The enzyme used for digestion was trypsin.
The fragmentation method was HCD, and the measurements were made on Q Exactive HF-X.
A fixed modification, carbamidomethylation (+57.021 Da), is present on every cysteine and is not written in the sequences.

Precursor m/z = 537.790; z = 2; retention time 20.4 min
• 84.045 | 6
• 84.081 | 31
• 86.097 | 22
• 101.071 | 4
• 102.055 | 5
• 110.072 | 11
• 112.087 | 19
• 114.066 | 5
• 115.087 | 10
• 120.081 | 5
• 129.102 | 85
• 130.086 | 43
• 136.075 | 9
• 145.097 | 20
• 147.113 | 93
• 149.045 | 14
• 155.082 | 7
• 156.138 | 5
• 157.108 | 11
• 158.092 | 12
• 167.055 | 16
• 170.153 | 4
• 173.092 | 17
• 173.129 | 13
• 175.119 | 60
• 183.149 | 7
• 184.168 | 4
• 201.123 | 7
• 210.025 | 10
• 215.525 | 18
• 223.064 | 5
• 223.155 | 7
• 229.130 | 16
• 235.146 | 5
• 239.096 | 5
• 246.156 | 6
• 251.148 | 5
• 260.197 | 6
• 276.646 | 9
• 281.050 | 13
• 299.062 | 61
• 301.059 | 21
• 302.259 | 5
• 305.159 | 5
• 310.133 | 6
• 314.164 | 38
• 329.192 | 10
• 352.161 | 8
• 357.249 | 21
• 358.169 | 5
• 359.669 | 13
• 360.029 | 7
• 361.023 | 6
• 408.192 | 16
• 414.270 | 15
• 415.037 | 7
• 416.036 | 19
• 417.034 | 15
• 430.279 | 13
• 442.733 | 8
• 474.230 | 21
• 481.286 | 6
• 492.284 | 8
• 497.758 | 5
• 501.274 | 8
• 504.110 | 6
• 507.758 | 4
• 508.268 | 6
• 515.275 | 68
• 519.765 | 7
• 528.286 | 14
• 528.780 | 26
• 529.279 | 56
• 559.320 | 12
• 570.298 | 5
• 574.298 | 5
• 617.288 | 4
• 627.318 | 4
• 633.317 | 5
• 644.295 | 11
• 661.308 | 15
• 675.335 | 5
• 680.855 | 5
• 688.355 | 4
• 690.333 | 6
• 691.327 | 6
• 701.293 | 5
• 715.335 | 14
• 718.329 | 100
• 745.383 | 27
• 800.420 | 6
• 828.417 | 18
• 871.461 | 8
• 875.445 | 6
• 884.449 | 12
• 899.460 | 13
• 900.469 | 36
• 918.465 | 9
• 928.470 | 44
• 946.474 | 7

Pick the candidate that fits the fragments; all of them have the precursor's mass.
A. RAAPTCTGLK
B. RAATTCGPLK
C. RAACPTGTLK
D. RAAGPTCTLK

Candidate B.

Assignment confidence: 90%
Fragment ions: 718.329 b7, 147.113 y1, 129.102 y1-18, 529.279 p-17^2, 928.470 b9, 130.086 y1-17, 900.469 y9-18, 84.081 imm. K-17, 528.780 p-18^2, 86.097 imm. L/I, 357.249 y3, 112.087 imm. R-17, 408.192 b8^2, 661.308 b6, 414.270 y4, 359.669 b7^2, 918.465 y9, 501.274 b5, 690.333 a7, 260.197 y2, 633.317 a6, 701.293 b7-17, 574.298 y5